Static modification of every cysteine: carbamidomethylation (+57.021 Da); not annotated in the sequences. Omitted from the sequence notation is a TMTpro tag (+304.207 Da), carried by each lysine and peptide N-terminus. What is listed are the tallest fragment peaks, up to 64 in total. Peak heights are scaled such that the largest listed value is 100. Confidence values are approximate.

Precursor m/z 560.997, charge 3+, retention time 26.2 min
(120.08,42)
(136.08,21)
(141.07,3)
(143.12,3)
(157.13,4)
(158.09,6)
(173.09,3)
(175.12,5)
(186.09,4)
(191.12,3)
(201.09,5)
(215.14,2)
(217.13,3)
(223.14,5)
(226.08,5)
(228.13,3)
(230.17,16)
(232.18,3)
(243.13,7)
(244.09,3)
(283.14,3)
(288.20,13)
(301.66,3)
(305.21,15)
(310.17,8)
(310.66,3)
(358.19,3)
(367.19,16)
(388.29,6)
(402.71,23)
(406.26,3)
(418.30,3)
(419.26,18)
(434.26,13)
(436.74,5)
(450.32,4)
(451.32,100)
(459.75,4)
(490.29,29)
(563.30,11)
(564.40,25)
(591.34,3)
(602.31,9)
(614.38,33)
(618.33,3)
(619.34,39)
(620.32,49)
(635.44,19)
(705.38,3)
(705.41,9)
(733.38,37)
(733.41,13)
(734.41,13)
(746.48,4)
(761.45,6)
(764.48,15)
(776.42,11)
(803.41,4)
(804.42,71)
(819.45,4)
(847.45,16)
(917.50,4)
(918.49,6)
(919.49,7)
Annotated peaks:
internal NA-CO: 158.09
internal AE-CO: 173.09
internal NA: 186.09
internal AE: 201.09
internal IE-CO: 215.14
internal EN-H2O: 226.08
internal IE: 243.13
internal EN: 244.09
tag ion: 305.21
b1: 419.26
y1: 451.32
b2: 490.29
y2: 564.40
a3: 591.34
b3-NH3: 602.31
b3: 619.34
y3: 635.44
a4: 705.38
b4: 733.38
y4-H2O: 746.48
y4: 764.48
a5: 776.42
b5: 804.42
b6: 917.50
Shortlist:
- NAENAIEALK 99%
Modifications: only the fixed ones; Matched intensity: 52%; Neutral mass: 1679.969 Da; Residues whose order the peaks leave open: none

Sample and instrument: The sample was obtained from Mus musculus. Conditions of this sample: strain: C57BL/6J; material: embryonic heart ventricle; time: embryonic day 15.5; multiplexed genotypes: wild type and homozygous Actn2 p.Met228Thr (6 each). Protein digestion was performed with trypsin. Acquisition instrument: Q Exactive HF.